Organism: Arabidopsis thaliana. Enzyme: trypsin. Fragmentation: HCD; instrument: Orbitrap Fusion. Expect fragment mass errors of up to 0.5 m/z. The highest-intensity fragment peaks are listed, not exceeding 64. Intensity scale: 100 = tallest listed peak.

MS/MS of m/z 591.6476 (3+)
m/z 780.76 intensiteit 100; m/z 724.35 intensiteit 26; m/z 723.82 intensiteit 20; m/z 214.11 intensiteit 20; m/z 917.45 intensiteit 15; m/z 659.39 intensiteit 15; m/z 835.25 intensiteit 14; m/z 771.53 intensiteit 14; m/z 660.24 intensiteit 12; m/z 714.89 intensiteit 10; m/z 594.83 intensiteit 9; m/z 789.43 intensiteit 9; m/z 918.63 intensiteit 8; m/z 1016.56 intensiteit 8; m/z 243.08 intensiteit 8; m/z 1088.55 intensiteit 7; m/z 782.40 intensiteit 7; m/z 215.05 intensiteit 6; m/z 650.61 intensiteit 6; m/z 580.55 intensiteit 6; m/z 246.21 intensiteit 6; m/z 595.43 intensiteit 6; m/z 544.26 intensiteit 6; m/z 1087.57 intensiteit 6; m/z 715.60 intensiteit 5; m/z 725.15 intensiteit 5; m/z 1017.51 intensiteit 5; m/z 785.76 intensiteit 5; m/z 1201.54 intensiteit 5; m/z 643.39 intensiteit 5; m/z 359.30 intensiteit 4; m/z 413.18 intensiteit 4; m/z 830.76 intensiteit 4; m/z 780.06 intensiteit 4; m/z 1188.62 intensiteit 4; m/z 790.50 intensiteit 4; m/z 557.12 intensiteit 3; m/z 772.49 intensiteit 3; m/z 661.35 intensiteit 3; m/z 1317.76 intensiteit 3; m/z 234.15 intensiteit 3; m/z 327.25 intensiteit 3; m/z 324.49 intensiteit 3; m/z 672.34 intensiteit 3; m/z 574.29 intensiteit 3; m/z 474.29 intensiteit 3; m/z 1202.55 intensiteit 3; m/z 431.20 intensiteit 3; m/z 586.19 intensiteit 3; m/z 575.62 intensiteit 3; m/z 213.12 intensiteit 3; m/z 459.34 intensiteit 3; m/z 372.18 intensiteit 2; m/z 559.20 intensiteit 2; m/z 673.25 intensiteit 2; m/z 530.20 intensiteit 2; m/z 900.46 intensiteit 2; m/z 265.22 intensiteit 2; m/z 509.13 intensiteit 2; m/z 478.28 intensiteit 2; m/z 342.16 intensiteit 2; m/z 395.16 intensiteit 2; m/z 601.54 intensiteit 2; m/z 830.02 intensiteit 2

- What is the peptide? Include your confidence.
  NVIEETAVKEGEDLVK
How sure: near certain, 99%
Competing matches: none in contention

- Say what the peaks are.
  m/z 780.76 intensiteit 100 y14++; m/z 724.35 intensiteit 26 y13++; m/z 723.82 intensiteit 20 ?; m/z 214.11 intensiteit 20 b2+; m/z 917.45 intensiteit 15 y8+; m/z 659.39 intensiteit 15 y12++; m/z 835.25 intensiteit 14 ?; m/z 771.53 intensiteit 14 y14-H2O++ or y7-H2O+; m/z 660.24 intensiteit 12 ?; m/z 714.89 intensiteit 10 y13-H2O++; m/z 594.83 intensiteit 9 y11++; m/z 789.43 intensiteit 9 y7+; m/z 918.63 intensiteit 8 y8+ M+1; m/z 1016.56 intensiteit 8 y9+; m/z 243.08 intensiteit 8 ?; m/z 1088.55 intensiteit 7 ?; m/z 782.40 intensiteit 7 ?; m/z 215.05 intensiteit 6 ?; m/z 650.61 intensiteit 6 ?; m/z 580.55 intensiteit 6 ?; m/z 246.21 intensiteit 6 y2+; m/z 595.43 intensiteit 6 ?; m/z 544.26 intensiteit 6 y10++; m/z 1087.57 intensiteit 6 y10+; m/z 715.60 intensiteit 5 ?; m/z 725.15 intensiteit 5 ?; m/z 1017.51 intensiteit 5 y9+ M+1; m/z 785.76 intensiteit 5 ?; m/z 1201.54 intensiteit 5 ?; m/z 643.39 intensiteit 5 ?; m/z 359.30 intensiteit 4 y3+; m/z 413.18 intensiteit 4 ?; m/z 830.76 intensiteit 4 ?; m/z 780.06 intensiteit 4 ?; m/z 1188.62 intensiteit 4 y11+; m/z 790.50 intensiteit 4 y7+ M+1; m/z 557.12 intensiteit 3 ?; m/z 772.49 intensiteit 3 ?; m/z 661.35 intensiteit 3 ?; m/z 1317.76 intensiteit 3 y12+; m/z 234.15 intensiteit 3 ?; m/z 327.25 intensiteit 3 b3+; m/z 324.49 intensiteit 3 ?; m/z 672.34 intensiteit 3 ?; m/z 574.29 intensiteit 3 ?; m/z 474.29 intensiteit 3 y4+; m/z 1202.55 intensiteit 3 ?; m/z 431.20 intensiteit 3 ?; m/z 586.19 intensiteit 3 ?; m/z 575.62 intensiteit 3 ?; m/z 213.12 intensiteit 3 ?; m/z 459.34 intensiteit 3 y8++; m/z 372.18 intensiteit 2 ?; m/z 559.20 intensiteit 2 ?; m/z 673.25 intensiteit 2 ?; m/z 530.20 intensiteit 2 ?; m/z 900.46 intensiteit 2 y8-NH3+; m/z 265.22 intensiteit 2 ?; m/z 509.13 intensiteit 2 ?; m/z 478.28 intensiteit 2 ?; m/z 342.16 intensiteit 2 ?; m/z 395.16 intensiteit 2 y7++; m/z 601.54 intensiteit 2 ?; m/z 830.02 intensiteit 2 y15++

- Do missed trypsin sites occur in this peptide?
  Missed cleavages: 1; C-terminal to K9.

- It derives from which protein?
  Phototropin-1 (PHOT1, O48963), residues 587 to 602; number of other genes with the same peptide: 3.